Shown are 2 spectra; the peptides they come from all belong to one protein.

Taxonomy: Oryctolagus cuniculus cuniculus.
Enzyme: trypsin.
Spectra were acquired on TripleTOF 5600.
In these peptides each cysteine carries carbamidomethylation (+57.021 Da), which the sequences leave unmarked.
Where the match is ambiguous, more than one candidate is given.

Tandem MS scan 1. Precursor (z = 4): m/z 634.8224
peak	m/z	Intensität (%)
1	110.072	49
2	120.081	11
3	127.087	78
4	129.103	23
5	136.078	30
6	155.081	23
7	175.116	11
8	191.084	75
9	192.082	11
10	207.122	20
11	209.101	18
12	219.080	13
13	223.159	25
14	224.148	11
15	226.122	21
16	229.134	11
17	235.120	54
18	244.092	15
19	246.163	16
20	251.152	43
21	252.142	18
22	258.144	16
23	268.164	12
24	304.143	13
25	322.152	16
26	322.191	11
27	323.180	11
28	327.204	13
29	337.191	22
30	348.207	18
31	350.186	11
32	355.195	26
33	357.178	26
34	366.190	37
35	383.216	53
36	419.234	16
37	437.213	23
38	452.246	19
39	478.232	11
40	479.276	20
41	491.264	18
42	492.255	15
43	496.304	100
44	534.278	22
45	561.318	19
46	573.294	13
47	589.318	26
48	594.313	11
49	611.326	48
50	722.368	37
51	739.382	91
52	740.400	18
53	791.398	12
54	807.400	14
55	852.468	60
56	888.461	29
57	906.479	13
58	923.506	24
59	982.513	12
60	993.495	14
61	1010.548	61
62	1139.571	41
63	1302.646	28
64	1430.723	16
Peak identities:
175.12 → y1 +R
383.22 → y3 +HA
496.30 → y4 +L
611.33 → y5 +D
739.38 → y6 +Q
852.47 → y7 +L
923.51 → y8 +A
1010.55 → y9 +S
1139.57 → y10 +E
1302.65 → y11 +Y
1430.72 → y12 +K
982.51 → y17++
219.08 → b2 +M(+15.99)A
807.40 → b15++
366.19 → y3-NH3
479.28 → y4-NH3
722.37 → y6-NH3
906.48 → y8-NH3
993.50 → y9-NH3
155.08 → b2-CH4SO
191.08 → a2
235.12 → internal PH
244.09 → internal QD
251.15 → internal HL
258.14 → internal GLS
268.16 → internal PGL
304.14 → internal SPH-H2O
322.15 → internal SPH
355.20 → internal PGLS
357.18 → internal LQD
437.21 → internal HLAD
478.23 → internal ADKY
110.07 → imm(H)
136.08 → imm(Y)
Candidates:
1. M(+15.99)APGLSPHLADKYESALQDLHAR, probability 99%

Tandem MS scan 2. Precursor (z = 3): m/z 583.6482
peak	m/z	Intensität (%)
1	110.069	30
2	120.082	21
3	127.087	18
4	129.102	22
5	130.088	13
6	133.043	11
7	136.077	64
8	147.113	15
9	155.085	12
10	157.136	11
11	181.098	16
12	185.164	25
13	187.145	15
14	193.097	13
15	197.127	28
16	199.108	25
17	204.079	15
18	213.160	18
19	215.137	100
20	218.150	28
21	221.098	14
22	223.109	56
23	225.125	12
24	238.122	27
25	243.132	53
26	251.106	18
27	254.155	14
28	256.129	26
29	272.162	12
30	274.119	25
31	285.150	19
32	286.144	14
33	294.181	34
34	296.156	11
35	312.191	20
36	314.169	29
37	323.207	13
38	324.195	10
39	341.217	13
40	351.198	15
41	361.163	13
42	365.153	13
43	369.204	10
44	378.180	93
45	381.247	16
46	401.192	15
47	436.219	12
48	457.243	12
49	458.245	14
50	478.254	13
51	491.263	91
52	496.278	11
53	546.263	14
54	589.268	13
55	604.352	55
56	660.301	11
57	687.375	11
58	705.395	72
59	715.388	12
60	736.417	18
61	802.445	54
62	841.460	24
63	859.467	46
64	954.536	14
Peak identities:
147.11 → y1 +K
218.15 → y2 +A
378.18 → y3 +C
491.26 → y4 +I
604.35 → y5 +I
705.40 → y6 +T
802.45 → y7 +P
859.47 → y8 +G
243.13 → b2 +EL
314.17 → b3 +A
129.10 → y1-H2O
130.09 → y1-NH3
687.38 → y6-H2O
841.46 → y8-H2O
225.13 → b2-H2O
296.16 → b3-H2O
496.28 → b5-H2O
215.14 → a2
181.10 → internal PT-H2O
199.11 → internal PT
256.13 → internal GPT
272.16 → internal AIS
274.12 → internal IC
294.18 → internal PTI-H2O
312.19 → internal PTI
458.25 → internal IICA
133.04 → imm(C(cam))
136.08 → imm(Y)
Candidates:
1. ELAISYGGVGPTIICAK, probability 99%

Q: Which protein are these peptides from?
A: Aldehyde oxidase 1 (AOX1, P80456).

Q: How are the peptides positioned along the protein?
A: ELAISYGGVGPTIICAK (458-474), MAPGLSPHLADKYESALQDLHAR (537-559).

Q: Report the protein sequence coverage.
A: 40 of 1334 residues, which is 3%.